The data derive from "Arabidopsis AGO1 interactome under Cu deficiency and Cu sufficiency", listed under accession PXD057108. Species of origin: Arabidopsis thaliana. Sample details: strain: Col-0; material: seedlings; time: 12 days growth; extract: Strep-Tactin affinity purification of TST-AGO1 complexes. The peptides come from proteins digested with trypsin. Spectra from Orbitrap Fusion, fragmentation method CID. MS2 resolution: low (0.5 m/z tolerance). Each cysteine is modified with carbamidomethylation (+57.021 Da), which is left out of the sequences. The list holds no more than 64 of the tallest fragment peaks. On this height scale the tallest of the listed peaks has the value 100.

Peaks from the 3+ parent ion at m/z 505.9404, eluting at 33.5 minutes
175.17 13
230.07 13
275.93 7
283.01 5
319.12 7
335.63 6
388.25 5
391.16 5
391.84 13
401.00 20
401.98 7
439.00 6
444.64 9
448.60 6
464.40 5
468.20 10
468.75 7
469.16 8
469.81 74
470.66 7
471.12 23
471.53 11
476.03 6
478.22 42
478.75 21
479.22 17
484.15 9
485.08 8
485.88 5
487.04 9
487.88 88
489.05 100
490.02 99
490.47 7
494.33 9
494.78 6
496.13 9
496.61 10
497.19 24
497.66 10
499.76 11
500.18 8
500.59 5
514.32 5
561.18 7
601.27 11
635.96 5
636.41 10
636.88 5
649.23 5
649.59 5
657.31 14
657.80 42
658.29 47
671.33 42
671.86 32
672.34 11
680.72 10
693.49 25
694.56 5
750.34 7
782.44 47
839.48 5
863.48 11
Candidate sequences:
  LANFDRERIPER, fairly high, 90%
Molecular formula: C65H106N22O20
Theoretical neutral mass: 1514.7954 Da
Matched intensity: 13%
Bonds covered: 4 of 11
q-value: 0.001
Precursor neutral mass: 1514.799 Da
Order taken from the database: L1-A2, N3-D5, R6-R8, I9-E11
Labelled peaks:
- 175.17: y1
- 514.32: y4
- 478.22: y7++
- 444.64: y10+++
- 561.18: b5
- 671.33: b11++
- 497.19: y4-NH3
- 500.18: prec-H2O+++